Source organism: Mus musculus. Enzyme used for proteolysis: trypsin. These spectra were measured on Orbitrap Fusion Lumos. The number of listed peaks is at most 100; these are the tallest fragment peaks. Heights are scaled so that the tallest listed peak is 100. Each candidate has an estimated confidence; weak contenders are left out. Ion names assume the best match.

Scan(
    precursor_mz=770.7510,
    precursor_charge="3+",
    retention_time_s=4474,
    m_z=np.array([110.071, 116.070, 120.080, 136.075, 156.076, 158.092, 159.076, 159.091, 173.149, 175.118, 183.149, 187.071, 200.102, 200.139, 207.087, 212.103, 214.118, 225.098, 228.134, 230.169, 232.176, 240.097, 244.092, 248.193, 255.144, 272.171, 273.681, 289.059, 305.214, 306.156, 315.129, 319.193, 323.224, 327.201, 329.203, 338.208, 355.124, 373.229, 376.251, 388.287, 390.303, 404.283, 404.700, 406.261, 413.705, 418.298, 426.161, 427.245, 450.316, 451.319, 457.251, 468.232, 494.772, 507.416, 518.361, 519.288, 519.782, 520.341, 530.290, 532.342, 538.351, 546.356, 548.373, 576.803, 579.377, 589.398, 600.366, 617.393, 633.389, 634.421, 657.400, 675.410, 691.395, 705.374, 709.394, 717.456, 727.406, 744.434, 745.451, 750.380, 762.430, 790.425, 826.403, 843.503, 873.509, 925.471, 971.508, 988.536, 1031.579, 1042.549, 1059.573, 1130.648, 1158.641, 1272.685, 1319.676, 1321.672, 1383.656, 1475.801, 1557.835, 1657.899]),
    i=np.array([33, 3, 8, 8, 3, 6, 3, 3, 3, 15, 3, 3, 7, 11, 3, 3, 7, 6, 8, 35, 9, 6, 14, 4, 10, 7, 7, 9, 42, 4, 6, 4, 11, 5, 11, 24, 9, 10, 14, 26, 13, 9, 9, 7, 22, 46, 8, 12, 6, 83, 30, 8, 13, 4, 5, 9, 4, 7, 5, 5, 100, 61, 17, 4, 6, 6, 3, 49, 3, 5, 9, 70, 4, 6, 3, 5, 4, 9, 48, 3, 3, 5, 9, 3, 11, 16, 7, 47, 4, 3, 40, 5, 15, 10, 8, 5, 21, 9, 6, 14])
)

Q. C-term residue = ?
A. K, that is, lysine.

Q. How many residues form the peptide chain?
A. 15 residues in total.

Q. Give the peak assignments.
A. 110.071 -> Imm-H, 159.076 -> int. DA-CO, 187.071 -> int. DA, 200.102 -> int. QA, 200.139 -> int. NI-CO, 207.087 -> int. HS-H2O, 214.118 -> int. VN, 225.098 -> int. HS, 228.134 -> int. NI, 244.092 -> int. QD, 289.059 -> int. C(triox)H, 305.214 -> intact tag, 315.129 -> int. QDA, 327.201 -> int. VNI, 329.203 -> y3-H2O++, 338.208 -> y3++, 390.303 -> a1, 404.700 -> y4-H2O++, 413.705 -> y4++, 418.298 -> b1, 451.319 -> y1, 518.361 -> a2, 519.782 -> y6++, 520.341 -> y2-H2O, 538.351 -> y2, 546.356 -> b2, 576.803 -> y7++, 589.398 -> a3, 600.366 -> b3-NH3, 617.393 -> b3, 657.400 -> y3-H2O, 675.410 -> y3, 717.456 -> a4, 745.451 -> b4, 826.403 -> y4, 873.509 -> b5, 925.471 -> y5, 971.508 -> b6-NH3, 988.536 -> b6, 1031.579 -> a7, 1042.549 -> b7-NH3, 1059.573 -> b7, 1130.648 -> a8, 1158.641 -> b8, 1272.685 -> b9

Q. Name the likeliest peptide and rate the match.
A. (tmtpro)-LQAQQDAVNIVC(triox)HSK(tmtpro)
Assignment confidence: high
Competing matches: nothing close

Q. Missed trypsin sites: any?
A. None were missed.